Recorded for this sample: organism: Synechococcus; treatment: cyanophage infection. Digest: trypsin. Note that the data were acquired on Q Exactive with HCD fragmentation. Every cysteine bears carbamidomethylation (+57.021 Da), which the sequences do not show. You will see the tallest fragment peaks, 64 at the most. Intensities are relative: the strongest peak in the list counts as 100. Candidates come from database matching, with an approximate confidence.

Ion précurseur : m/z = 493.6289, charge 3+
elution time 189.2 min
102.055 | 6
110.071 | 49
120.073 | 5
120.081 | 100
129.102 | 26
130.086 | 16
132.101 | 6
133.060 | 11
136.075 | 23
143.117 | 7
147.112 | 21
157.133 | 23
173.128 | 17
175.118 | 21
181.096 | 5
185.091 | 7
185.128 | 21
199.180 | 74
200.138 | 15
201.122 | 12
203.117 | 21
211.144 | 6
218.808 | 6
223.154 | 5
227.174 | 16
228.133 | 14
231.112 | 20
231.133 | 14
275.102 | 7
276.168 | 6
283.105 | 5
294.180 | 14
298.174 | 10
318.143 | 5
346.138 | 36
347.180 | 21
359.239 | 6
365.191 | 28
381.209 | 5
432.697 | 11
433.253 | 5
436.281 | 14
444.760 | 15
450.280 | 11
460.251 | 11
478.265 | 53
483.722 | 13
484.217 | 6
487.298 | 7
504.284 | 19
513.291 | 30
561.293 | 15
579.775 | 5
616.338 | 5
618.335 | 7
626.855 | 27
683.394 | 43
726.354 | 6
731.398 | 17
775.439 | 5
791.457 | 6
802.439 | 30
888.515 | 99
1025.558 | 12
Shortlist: {"IINIHPSLLPSFK": "near certain"}
Theoretical neutral mass: 1477.8657 Da; Precursor error: -0.6 ppm; Share of listed intensity explained: 65%; Bond coverage: 10 of 12; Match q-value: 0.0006; Precursor neutral mass: 1477.865 Da; Order taken from the database: N3-I4, H5-P6
Explained peaks: 120.081 Imm-F; 888.515 b8; 199.180 a2; 478.265 y4; 110.071 Imm-H; 683.394 y12++; 513.291 y9++; 365.191 int. NIH; 626.855 y11++; 129.102 y1-H2O; 147.112 y1; 504.284 y9-H2O++; 173.128 int. SL-CO; 227.174 b2; 130.086 y1-NH3; 200.138 int. IN-CO; 444.760 b8++; 228.133 int. IN; 294.180 y2; 436.281 b4-H2O; 1025.558 y9; 201.122 int. SL; 460.251 y4-H2O; 298.174 int. PSL; 618.335 y11-NH3++; 185.091 int. PS; 276.168 y2-H2O; 791.457 y7; 211.144 int. LP; 381.209 y3; 775.439 b7